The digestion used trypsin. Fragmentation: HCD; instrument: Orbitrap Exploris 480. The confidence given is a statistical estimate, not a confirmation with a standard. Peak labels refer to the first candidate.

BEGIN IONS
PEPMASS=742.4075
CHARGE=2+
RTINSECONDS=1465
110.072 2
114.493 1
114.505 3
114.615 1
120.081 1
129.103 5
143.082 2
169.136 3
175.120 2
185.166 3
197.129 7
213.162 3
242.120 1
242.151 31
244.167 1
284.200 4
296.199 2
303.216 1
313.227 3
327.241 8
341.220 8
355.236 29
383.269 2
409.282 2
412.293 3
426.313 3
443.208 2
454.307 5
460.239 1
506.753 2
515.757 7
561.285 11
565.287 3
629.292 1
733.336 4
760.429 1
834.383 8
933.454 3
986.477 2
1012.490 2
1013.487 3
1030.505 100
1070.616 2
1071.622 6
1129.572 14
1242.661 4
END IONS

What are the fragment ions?
1030.505 -> y(10); 242.151 -> b(3); 355.236 -> b(4); 1129.572 -> y(11); 561.285 -> y(5); 834.383 -> y(8); 327.241 -> a(4); 515.757 -> y(10)++; 197.129 -> internal-VP; 454.307 -> b(5); 1242.661 -> y(12); 733.336 -> y(7); 284.200 -> internal-AVI; 426.313 -> a(5); 213.162 -> internal-VI; 185.166 -> internal-VI-CO; 933.454 -> y(9); 169.136 -> internal-VP-CO; 565.287 -> y(11)++; 1013.487 -> y(10)-NH3; 506.753 -> y(10)-H2O++; 383.269 -> internal-AVIV; 409.282 -> internal-VIVP; 296.199 -> internal-VPV; 175.120 -> y(1); 143.082 -> b(2); 1012.490 -> y(10)-H2O; 443.208 -> y(4)-NH3; 460.239 -> y(4)

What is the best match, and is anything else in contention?
AAVIVPVTGDTPGMR [very high, 99%]

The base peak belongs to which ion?
m/z 1030.505, ion y(10), the last 10 residues (PVTGDTPGMR), charge 1+.